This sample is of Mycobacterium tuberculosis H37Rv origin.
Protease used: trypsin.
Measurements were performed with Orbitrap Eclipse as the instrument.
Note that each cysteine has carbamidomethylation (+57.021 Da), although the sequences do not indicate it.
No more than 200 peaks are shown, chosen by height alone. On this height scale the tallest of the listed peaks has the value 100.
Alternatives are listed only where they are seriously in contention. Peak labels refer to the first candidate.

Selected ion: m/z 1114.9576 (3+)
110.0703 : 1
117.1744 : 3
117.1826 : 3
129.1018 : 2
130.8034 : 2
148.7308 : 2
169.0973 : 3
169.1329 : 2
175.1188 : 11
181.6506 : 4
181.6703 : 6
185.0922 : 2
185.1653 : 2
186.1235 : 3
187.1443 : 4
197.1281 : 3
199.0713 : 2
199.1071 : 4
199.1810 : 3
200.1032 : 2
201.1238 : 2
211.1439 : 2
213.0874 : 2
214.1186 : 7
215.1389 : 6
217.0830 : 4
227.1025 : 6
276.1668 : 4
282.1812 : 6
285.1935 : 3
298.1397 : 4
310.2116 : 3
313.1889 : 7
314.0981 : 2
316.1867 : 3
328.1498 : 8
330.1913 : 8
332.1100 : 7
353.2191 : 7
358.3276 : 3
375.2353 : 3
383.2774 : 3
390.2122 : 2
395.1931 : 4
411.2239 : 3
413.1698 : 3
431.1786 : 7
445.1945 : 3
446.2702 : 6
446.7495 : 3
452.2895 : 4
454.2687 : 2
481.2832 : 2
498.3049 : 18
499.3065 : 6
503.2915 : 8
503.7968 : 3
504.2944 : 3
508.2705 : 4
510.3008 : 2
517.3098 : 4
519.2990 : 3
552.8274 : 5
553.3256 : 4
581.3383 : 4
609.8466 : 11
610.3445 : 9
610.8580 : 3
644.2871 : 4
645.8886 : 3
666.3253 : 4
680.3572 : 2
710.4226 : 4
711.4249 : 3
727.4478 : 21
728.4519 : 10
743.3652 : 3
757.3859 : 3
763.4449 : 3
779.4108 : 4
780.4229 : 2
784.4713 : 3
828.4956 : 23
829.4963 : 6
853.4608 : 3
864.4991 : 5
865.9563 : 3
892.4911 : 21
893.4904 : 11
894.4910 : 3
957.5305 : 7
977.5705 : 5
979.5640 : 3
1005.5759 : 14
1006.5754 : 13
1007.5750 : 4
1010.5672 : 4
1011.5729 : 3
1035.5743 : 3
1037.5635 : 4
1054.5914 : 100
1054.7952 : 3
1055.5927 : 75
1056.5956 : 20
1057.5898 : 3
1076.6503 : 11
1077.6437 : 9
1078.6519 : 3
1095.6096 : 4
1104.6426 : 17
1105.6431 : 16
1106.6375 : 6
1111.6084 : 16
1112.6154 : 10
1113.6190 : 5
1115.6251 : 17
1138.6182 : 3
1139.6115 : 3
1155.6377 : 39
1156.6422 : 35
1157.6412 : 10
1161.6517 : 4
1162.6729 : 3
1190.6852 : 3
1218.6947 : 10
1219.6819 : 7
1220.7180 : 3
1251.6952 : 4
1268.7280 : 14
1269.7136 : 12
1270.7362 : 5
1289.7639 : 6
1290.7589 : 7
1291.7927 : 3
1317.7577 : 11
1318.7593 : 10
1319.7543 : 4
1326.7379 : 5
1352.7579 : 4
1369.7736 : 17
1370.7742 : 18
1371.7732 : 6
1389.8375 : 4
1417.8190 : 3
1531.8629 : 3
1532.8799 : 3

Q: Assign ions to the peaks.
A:
m/z 175.1188: y1 +R
m/z 276.1668: y2 +T
m/z 375.2353: y3 +V
m/z 446.2702: y4 +A
m/z 517.3098: y5 +A
m/z 727.4478: y7 +PL
m/z 828.4956: y8 +T
m/z 957.5305: y9 +E
m/z 1054.5914: y10 +P
m/z 1155.6377: y11 +T
m/z 1268.7280: y12 +L
m/z 1369.7736: y13 +T
m/z 383.2774: b3 +LLR
m/z 498.3049: b4 +D
m/z 763.4449: b7 +PPA
m/z 892.4911: b8 +E
m/z 446.7495: b8²⁺
m/z 1005.5759: b9 +L
m/z 503.2915: b9²⁺
m/z 1104.6426: b10 +V
m/z 552.8274: b10²⁺
m/z 581.3383: b11²⁺ +G
m/z 1218.6947: b12 +G
m/z 609.8466: b12²⁺
m/z 1317.7577: b13 +V
m/z 1531.8629: b15 +VD
m/z 710.4226: y7-NH3
m/z 1037.5635: y10-NH3
m/z 1138.6182: y11-NH3
m/z 1251.6952: y12-NH3
m/z 1352.7579: y13-NH3
m/z 1111.6084: y22-NH3²⁺
m/z 481.2832: b4-NH3
m/z 865.9563: b17-NH3²⁺
m/z 199.1810: a2
m/z 864.4991: a8
m/z 1076.6503: a10
m/z 1190.6852: a12
m/z 1289.7639: a13
m/z 169.0973: internal-PA
m/z 185.0922: internal-DP-CO
m/z 187.1443: internal-LT-CO
m/z 197.1281: internal-LT-H2O
m/z 199.0713: internal-DT-H2O
m/z 199.1071: internal-TP
m/z 201.1238: internal-VT
m/z 211.1439: internal-PL
m/z 213.0874: internal-DP
m/z 214.1186: internal-VGG
m/z 215.1389: internal-LT
m/z 217.0830: internal-DT
m/z 227.1025: internal-PE
m/z 282.1812: internal-PLA
m/z 298.1397: internal-PAE
m/z 313.1889: internal-VGGV
m/z 314.0981: internal-DTD-H2O
m/z 316.1867: internal-TLT
m/z 328.1498: internal-TPE
m/z 332.1100: internal-DTD
m/z 353.2191: internal-PLAA
m/z 395.1931: internal-PPAE
m/z 411.2239: internal-PAEL
m/z 431.1786: internal-VDTD
m/z 445.1945: internal-DTDL
m/z 452.2895: internal-PLAAV
m/z 499.3065: b4 isotope
m/z 503.7968: b9²⁺ isotope
m/z 504.2944: b9²⁺ 2nd isotope
m/z 553.3256: b10²⁺ isotope
m/z 610.3445: b12²⁺ isotope
m/z 711.4249: y7-NH3 isotope
m/z 728.4519: y7 isotope
m/z 829.4963: y8 isotope
m/z 893.4904: b8 isotope
m/z 894.4910: b8 2nd isotope
m/z 1006.5754: b9 isotope
m/z 1007.5750: b9 2nd isotope
m/z 1055.5927: y10 isotope
m/z 1056.5956: y10 2nd isotope
m/z 1057.5898: y10 3rd isotope
m/z 1105.6431: b10 isotope
m/z 1106.6375: b10 2nd isotope
m/z 1139.6115: y11-NH3 isotope
m/z 1156.6422: y11 isotope
m/z 1157.6412: y11 2nd isotope
m/z 1290.7589: a13 isotope
m/z 1318.7593: b13 isotope
m/z 1319.7543: b13 2nd isotope
m/z 1370.7742: y13 isotope
m/z 1371.7732: y13 2nd isotope

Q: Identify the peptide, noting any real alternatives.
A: LLRDPPAELVGGVVDTDLLTLTPETPLAAVTR [99%]

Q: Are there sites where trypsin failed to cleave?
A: The sequence shows 1: after R3.